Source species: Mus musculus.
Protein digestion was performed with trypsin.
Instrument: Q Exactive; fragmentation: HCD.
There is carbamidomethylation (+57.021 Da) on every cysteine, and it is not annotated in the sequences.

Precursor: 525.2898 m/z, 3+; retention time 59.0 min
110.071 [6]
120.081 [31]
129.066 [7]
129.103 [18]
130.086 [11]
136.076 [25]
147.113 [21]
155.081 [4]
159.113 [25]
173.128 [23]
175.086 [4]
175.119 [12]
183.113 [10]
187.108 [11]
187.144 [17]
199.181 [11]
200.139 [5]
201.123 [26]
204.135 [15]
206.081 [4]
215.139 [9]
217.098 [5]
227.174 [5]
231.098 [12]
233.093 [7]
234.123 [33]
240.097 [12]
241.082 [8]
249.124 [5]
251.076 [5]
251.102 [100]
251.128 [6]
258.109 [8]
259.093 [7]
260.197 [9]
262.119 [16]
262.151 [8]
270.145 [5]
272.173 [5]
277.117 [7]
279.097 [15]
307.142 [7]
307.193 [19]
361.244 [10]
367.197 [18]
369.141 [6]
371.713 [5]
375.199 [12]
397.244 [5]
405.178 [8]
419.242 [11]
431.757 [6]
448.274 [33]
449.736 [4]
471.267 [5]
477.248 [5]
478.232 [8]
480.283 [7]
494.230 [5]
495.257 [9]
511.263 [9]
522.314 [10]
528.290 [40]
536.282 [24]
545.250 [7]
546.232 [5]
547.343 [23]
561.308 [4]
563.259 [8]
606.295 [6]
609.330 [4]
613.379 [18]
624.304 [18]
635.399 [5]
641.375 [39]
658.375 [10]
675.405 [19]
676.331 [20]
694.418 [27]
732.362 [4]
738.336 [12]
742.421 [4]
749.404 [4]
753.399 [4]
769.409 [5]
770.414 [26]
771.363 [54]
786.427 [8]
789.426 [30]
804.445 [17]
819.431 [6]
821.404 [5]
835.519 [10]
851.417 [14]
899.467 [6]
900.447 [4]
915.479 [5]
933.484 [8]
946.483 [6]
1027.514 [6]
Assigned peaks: 129.103 is y1-H2O; 130.086 is y1-NH3; 147.113 is y1; 260.197 is y2; 361.244 is y3; 448.274 is y4; 471.267 is b4; 511.263 is b5-NH3; 528.290 is b5; 547.343 is y5; 613.379 is a6; 641.375 is b6; 658.375 is y6-NH3; 675.405 is y6; 742.421 is a7; 770.414 is b7; 786.427 is y7-H2O; 804.445 is y7; 899.467 is b8; 915.479 is y8-H2O; 933.484 is y8; 1027.514 is b9
Proposed peptides: {"QRVSGLEEQVSTLK": 0.99}
Mass error: +0.3 ppm
Bond coverage: 10 of 13
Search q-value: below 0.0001
From protein: Rootletin (Crocc, Q8CJ40)
Protein positions: 1973-1986
Organism: Mus musculus
Precursor neutral mass: 1572.848 Da
Order taken from the database: Q1-S4